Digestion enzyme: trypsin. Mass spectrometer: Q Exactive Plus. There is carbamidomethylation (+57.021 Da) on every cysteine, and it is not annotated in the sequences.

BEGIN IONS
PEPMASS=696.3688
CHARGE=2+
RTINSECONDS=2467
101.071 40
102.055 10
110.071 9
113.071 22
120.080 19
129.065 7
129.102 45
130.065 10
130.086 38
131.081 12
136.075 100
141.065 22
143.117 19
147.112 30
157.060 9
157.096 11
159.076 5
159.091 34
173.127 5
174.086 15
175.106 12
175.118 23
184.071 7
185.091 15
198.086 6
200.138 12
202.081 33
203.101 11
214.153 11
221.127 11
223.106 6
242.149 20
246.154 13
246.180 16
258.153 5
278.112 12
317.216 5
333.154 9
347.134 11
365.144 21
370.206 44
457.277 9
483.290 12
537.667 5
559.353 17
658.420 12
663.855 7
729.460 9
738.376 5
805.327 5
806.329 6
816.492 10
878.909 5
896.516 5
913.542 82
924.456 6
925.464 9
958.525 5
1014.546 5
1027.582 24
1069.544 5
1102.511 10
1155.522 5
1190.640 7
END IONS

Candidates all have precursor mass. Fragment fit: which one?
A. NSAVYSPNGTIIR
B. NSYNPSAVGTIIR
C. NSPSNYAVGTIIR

B

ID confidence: very high, 99%
Ion assignments: y(1) at 175.118, y(5) at 559.353, y(6) at 658.420, y(7) at 729.460, y(8) at 816.492, y(9) at 913.542, y(9)(2+) at 457.277, y(10) at 1027.582, y(11) at 1190.640, b(2) at 202.081, b(3) at 365.144, y(9)-NH3 at 896.516, b(2)-H2O at 184.071, b(3)-H2O at 347.134, a(2) at 174.086, imm(Y) at 136.075